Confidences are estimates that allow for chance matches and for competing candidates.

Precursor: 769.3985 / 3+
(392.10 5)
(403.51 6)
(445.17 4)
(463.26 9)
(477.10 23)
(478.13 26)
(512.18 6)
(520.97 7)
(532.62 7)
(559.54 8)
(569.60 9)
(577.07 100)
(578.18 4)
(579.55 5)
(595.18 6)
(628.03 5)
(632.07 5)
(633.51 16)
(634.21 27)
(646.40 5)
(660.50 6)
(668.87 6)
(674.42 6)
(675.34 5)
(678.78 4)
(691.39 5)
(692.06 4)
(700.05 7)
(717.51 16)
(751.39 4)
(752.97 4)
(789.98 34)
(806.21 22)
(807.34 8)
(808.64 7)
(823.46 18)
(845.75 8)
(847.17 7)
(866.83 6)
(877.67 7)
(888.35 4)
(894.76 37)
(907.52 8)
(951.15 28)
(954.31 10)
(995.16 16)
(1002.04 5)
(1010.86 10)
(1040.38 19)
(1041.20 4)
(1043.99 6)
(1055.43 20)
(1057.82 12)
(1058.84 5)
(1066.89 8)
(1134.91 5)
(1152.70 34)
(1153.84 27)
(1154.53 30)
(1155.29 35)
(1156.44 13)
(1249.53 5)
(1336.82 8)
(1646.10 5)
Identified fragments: {"477.10": "b6^2+", "577.07": "y10^2+", "634.21": "y11^2+", "806.21": "b5", "807.34": "b5 iso1", "1040.38": "b7", "1041.20": "b7 iso1", "1055.43": "y9", "1057.82": "b17-H2O^2+", "1152.70": "y10", "1153.84": "y10 iso1", "1154.53": "b8"}
Possible peptides:
#1 [+229.1629]-DSPYNFSNPPITVLEDIR (0.90)
Formula: C101[13C]4H161N24[15N]O33
Error: -2.4 ppm
Share of listed intensity explained: 40%
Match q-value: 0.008
From protein: Zinc finger homeobox protein 4 (ZFHX4, Q86UP3)
Protein's organism: Homo sapiens

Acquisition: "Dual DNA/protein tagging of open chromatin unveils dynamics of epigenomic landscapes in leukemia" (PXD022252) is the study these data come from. The material is from Homo sapiens. Sample conditions: material: nuclear lysate; extract: streptavidin enrichment of biotin-tagged chromatin proteins. Peptides were generated by digestion with trypsin. How were the spectra acquired? On LTQ Orbitrap, using CID. Expect fragment mass errors of up to 0.5 m/z.